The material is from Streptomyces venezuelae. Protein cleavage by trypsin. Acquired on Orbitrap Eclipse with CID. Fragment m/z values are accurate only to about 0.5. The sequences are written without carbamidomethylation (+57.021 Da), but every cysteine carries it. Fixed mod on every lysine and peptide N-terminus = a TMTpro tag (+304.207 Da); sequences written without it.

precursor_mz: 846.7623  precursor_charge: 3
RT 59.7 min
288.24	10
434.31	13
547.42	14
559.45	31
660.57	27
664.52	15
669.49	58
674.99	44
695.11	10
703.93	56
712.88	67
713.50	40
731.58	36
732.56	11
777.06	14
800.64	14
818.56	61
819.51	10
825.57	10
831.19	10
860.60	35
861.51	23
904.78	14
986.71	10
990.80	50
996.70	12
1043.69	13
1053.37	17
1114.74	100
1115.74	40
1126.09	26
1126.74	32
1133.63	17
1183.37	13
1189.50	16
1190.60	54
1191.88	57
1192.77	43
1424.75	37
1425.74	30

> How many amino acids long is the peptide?
23 residues long.

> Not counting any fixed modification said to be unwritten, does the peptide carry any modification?
Nope.

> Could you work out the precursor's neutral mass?
Computed: 2537.265 Da. Method: (m/z − 1.00728) × 3.

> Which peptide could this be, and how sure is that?
ELLASPAGAPHGGTDGEDAAELR
How sure: almost certain, 99%

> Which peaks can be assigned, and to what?
288.24 is y2; 434.31 is b1; 547.42 is b2; 559.45 is y5; 660.57 is b3; 664.52 is y13^2; 674.99 is b11^2; 712.88 is y14^2; 731.58 is b4; 732.56 is b4 isotope; 777.06 is y16^2; 800.64 is b5-18; 818.56 is b5; 819.51 is b5 isotope; 831.19 is b15-18^2; 860.60 is y8; 861.51 is y8 isotope; 904.78 is y19^2; 986.71 is b7; 990.80 is b18^2; 996.70 is y21^2; 1043.69 is b8; 1053.37 is y22^2; 1114.74 is b9; 1115.74 is b9 isotope; 1126.09 is b21^2; 1133.63 is y11; 1190.60 is y12; 1424.75 is y14; 1425.74 is y14 isotope

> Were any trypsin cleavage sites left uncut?
No site was missed.

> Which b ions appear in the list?
b1, b2, b3, b4, b5, b7, b8, b9, b11, b18 and b21.